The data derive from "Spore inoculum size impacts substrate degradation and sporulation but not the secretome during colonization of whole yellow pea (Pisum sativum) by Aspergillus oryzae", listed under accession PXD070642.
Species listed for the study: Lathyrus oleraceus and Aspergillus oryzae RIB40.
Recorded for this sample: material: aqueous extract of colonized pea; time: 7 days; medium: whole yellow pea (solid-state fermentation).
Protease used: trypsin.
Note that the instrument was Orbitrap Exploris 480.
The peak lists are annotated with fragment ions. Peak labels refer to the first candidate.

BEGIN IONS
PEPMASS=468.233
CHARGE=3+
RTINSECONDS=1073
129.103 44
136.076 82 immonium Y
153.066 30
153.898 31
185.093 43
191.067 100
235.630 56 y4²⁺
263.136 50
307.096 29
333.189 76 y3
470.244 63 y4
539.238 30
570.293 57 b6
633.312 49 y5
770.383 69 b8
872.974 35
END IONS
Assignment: RGLGEGAEYHASR (confidence 90%)
Modifications: none | Elemental formula: C58H91N21O20 | Theoretical neutral mass: 1401.6749 Da | Intensity explained: 53% | Cleavages seen: 4 of 12 | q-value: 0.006 | Protein's organism: Aspergillus oryzae | Observed mass: 1401.677 Da